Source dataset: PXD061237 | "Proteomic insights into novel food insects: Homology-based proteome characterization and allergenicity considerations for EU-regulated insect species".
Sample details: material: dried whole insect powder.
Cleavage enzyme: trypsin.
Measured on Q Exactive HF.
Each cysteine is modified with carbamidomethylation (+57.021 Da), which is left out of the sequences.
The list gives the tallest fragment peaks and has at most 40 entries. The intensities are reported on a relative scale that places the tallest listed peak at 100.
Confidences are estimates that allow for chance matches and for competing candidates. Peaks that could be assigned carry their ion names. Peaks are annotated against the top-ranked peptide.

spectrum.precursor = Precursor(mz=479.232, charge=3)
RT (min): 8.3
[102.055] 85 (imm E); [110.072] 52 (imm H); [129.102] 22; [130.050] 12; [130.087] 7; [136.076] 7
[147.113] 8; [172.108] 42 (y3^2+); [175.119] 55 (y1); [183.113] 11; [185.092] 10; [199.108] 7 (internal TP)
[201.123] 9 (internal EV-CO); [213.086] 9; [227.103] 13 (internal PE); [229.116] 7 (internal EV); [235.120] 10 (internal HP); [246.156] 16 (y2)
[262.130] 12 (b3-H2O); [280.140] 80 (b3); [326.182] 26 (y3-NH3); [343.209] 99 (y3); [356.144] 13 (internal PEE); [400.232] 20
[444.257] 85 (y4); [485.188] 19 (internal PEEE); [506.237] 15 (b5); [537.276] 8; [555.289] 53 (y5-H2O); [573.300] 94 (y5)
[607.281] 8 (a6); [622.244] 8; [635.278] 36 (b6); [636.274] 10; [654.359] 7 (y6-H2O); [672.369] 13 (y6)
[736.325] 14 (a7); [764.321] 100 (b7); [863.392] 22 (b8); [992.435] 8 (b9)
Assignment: AAHPEEEVETPAR (prob. 99%)
Formula: C60H94N18O23
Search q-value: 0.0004
Protein: Endocuticle structural glycoprotein Abd-1 (Abd-1, A0A222NTA5)
Residues: 179-191
Measured neutral mass: 1434.674 Da